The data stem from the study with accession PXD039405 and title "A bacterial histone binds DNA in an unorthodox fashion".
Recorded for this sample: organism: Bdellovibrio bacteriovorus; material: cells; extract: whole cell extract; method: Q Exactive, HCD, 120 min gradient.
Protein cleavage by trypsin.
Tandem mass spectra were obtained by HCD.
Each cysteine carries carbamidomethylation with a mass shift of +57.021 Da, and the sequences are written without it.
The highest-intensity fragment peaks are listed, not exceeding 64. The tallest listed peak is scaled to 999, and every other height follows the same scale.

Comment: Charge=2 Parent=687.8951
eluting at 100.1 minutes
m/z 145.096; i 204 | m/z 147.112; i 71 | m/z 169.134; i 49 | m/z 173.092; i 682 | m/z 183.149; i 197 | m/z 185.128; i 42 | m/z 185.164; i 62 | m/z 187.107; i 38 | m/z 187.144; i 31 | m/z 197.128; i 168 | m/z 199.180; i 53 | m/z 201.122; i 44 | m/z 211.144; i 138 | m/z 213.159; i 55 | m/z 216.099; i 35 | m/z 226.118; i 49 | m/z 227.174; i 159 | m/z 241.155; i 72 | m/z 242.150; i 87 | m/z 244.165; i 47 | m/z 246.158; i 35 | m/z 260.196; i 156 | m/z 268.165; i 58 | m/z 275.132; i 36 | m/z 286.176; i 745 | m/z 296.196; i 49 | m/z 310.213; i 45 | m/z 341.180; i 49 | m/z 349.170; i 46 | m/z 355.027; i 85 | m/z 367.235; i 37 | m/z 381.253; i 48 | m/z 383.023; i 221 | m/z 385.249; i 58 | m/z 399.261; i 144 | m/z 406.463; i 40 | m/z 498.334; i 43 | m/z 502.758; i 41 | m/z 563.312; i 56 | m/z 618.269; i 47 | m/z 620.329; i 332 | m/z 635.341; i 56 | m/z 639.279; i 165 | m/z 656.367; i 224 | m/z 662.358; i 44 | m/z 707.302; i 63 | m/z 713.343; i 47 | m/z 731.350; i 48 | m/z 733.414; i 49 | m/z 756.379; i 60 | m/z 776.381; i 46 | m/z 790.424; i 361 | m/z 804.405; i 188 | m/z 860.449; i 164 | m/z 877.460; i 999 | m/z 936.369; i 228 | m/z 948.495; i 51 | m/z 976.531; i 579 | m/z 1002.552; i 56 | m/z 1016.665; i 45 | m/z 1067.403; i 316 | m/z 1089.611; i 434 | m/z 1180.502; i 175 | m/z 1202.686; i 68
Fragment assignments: y(1) +K at 147.11, y(2) +L at 260.20, y(5) +SSE at 563.31, y(6) +G at 620.33, y(7) +I at 733.41, y(8) +G at 790.42, y(9) +S at 877.46, y(10) +V at 976.53, y(11) +L at 1089.61, y(12) +I at 1202.69, b(2) +TA at 173.09, b(3) +I at 286.18, b(4) +L at 399.26, b(5) +V at 498.33, y(9)-NH3 at 860.45, b(3)-H2O at 268.17, b(4)-H2O at 381.25, a(2) at 145.10, AI internal at 185.13, LV-CO internal at 185.16, VS internal at 187.11, IL-CO internal at 199.18, LV internal at 213.16, IL internal at 227.17
Putative peptide: TAILVSGIGSSELK
Conf.: 0.99
Could also be: none found
Modifications: none | Theoretical neutral mass: 1373.7766 Da | Explained intensity: 61% | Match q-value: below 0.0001